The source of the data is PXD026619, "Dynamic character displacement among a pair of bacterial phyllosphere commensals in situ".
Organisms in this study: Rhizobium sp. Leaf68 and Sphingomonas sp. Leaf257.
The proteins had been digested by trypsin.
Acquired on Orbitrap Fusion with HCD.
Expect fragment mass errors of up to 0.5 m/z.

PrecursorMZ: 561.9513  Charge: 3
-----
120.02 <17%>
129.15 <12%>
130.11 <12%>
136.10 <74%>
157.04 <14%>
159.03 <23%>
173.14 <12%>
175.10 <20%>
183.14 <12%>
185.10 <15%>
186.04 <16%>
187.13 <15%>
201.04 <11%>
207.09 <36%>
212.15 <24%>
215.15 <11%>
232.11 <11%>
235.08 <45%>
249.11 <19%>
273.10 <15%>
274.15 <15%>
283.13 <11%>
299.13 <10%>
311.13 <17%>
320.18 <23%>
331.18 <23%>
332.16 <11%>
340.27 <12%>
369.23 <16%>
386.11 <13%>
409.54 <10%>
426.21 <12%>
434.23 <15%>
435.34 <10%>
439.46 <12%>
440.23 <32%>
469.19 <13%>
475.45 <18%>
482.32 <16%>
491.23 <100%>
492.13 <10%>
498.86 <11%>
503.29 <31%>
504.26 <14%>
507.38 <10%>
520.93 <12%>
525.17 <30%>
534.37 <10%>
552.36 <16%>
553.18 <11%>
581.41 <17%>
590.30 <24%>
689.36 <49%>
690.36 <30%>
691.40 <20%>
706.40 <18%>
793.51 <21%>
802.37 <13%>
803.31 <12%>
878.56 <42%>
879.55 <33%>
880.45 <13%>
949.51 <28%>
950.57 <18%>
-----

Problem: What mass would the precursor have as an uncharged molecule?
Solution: Multiplying (m/z − 1.00728) by 3 gives a neutral mass of 1682.832 Da.

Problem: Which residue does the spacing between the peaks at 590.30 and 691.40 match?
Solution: The gap amounts to 101.10; the matching residue is threonine (T) at residue mass 101.05.

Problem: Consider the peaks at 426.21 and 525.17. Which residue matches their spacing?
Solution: The spacing of 98.96 matches valine (V), whose residue mass is 99.07.

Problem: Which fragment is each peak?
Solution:
y1 175.10
b2 or y2-NH3 215.15
y2 232.11
b4 426.21
y4 434.23
y9++ 475.45
y5 491.23
y5 13C 492.13
b5 525.17
y6 590.30
y7 691.40
y9 949.51
y9 13C 950.57

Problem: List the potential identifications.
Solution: VDPNVPIEETVGAMGR
Estimated probability: 99%

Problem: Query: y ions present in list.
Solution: y1, y2, y4, y5, y6, y7 and y9.